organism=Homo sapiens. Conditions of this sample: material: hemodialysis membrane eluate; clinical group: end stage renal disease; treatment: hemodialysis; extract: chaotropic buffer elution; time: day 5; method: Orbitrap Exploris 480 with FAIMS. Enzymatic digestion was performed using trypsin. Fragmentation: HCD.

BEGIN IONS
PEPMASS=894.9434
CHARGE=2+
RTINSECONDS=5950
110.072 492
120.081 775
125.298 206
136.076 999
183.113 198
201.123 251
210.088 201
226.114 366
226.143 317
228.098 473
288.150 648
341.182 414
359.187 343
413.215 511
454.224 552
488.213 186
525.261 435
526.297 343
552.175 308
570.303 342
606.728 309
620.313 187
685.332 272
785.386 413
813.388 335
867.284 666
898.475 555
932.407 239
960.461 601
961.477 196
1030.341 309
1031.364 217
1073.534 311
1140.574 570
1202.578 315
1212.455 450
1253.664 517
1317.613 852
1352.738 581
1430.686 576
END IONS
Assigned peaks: 570.303 -> y4, 685.332 -> y5, 813.388 -> y6, 960.461 -> y7, 1073.534 -> y8, 1202.578 -> y9, 1317.613 -> y10, 1430.686 -> y11, 359.187 -> b4, 228.098 -> b3-H2O, 341.182 -> b4-H2O, 120.081 -> Imm-F
Likeliest peptide: ASSIIDELFQDRFFT
Reliability: very strong
Runners-up: n/a
Mods: none; Elemental formula: C82H121N19O26; Calculated monoisotopic mass: 1787.8730 Da; Backbone bonds with an ion: 8 of 14; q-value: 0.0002; From protein: Clusterin (CLU, P10909); Location: 183-197; Species: Homo sapiens; Measured neutral mass: 1787.872 Da; Peptide ends: one end was not made by the enzyme; Order not shown by the fragments: A1-I4, R12-T15